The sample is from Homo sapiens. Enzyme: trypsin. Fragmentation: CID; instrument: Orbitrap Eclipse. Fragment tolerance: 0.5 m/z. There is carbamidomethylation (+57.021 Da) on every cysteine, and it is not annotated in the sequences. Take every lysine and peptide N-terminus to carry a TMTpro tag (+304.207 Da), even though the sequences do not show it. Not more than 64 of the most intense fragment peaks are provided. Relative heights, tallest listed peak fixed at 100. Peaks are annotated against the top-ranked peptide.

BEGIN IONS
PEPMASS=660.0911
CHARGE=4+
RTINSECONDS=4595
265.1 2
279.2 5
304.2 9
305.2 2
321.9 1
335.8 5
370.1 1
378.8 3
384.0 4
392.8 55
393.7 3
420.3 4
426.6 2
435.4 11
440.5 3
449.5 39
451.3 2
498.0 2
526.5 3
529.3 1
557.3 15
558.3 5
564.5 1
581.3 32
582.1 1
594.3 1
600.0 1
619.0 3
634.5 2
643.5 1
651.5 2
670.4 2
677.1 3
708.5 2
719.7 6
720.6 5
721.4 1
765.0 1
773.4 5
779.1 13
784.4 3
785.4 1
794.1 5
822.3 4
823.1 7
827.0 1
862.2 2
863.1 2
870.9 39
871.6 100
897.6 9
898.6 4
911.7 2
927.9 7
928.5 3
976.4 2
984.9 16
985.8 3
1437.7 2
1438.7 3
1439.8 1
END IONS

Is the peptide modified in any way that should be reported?
No modification to report.

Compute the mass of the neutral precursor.
2636.335 Da, which is the difference m/z − 1.00728 multiplied by 4.

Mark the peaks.
y2 +ER	304.2
y12^2+	677.1
y14^2+ +FS	794.1
y15^2+ +G	822.3
y16^2+ +P	870.9
y16^3+	581.3
y17^2+ +L	927.9
y17^3+	619.0
y18^2+ +N	984.9
b1 +D	420.3
b2 +H	557.3
b2^2+	279.2
b3^2+ +I	335.8
b4 +N	784.4
b4^2+	392.8
b5 +L	897.6
b5^2+	449.5
b7^2+ +PG	526.5
b19^3+	779.1
b2 iso1	558.3
b4 iso1	785.4
b5 iso1	898.6

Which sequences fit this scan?
DHINLPGFSGQNPLRGPNDER
Estimated confidence: very high

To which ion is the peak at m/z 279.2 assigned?
The peak at m/z 279.2 is the ion b2^2+, which here means the first 2 residues (DH), charge 2+.

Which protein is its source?
Purine nucleoside phosphorylase (PNP, P00491), residues 134 to 154.

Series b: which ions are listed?
b1, b2, b3, b4, b5, b7 and b19.

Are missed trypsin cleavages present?
missed=1; after R15.